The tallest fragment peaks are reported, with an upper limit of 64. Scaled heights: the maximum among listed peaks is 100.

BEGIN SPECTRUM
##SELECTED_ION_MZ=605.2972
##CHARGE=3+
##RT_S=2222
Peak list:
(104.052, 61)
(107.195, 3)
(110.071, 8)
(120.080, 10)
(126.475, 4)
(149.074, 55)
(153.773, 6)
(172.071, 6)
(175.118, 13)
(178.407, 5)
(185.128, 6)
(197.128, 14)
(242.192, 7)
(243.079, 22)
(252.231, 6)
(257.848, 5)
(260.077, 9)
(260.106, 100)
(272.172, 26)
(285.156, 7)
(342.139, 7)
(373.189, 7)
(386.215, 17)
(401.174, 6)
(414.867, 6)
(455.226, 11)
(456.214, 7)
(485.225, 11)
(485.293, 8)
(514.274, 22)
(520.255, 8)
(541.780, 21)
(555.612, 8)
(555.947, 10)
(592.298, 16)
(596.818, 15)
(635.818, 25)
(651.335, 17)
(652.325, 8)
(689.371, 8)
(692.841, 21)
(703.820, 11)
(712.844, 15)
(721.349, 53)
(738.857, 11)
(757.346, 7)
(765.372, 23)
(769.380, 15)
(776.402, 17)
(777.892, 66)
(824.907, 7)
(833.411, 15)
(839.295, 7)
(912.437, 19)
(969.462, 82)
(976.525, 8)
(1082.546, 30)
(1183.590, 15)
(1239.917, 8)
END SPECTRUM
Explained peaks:
- imm. M, 104.05
- imm. H, 110.07
- imm. F, 120.08
- internal-GN, 172.07
- y_1, 175.12
- b_2-NH3, 243.08
- b_2, 260.11
- y_2, 272.17
- internal-IGN, 285.16
- b_3, 373.19
- y_3, 386.22
- y_4, 514.27
- y_9^2+, 541.78
- y_10^2+, 592.30
- y_11^2+, 635.82
- y_5, 651.34
- y_12^2+, 692.84
- y_13-NH3^2+, 712.84
- y_13^2+, 721.35
- y_6, 765.37
- y_14-NH3^2+, 769.38
- y_14^2+, 777.89
- y_15-NH3^2+, 833.41
- y_7, 912.44
- y_8, 969.46
- y_9, 1082.55
- y_10, 1183.59
Best candidate: MQIGNSTLGFNHQNPR (0.99)
Molecular formula: C76H120N26O24S
Calculated monoisotopic mass: 1812.8689 Da
Bonds covered: 14 of 15
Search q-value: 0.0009
Specificity: one end was not made by the enzyme

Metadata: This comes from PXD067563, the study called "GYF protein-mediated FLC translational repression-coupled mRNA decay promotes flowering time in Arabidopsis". Taxon: Arabidopsis thaliana. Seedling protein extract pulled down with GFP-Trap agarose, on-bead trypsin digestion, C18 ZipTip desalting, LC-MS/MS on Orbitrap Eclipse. The enzyme used for digestion was trypsin. Tandem mass spectra were obtained on Orbitrap Eclipse by means of HCD fragmentation.